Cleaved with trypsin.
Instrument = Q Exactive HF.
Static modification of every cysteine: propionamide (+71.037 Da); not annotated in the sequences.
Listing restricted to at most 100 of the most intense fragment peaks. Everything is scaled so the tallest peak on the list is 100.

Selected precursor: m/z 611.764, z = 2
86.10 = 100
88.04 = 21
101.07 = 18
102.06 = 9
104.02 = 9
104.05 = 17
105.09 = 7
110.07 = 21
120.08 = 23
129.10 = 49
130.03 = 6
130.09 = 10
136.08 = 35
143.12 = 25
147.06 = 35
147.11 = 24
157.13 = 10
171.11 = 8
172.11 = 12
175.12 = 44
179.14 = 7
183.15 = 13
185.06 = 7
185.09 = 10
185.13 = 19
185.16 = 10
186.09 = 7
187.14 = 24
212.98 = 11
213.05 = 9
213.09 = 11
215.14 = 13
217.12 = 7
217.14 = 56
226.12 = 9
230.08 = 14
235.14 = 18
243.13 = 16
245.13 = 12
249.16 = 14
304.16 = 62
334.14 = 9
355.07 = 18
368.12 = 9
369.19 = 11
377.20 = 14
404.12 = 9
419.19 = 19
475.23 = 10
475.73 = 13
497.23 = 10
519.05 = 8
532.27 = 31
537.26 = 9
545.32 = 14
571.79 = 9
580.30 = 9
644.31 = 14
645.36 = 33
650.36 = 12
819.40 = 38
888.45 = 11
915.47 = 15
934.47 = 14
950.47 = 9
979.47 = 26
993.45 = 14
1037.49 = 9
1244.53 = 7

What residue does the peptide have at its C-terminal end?
Arginine, symbol R.

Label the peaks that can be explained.
175.12	y1
304.16	y2
419.19	y3
532.27	y4
645.36	y5
819.40	y6
993.45	y7
497.23	y7^2
230.08	b2
404.12	b3
213.05	b2-17
88.04	a1
86.10	imm(L/I)
102.06	imm(E)

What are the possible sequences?
DNCCILDER - confident

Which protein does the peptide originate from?
Fibrinogen gamma-B chain (FGG, P12799), residues 30 to 38.

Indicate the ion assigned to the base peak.
m/z: 86.10 | Ion: imm(L/I) | Description: the immonium ion of leucine or isoleucine

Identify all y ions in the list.
y1, y2, y3, y4, y5, y6 and y7.

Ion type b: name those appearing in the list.
b2 and b3.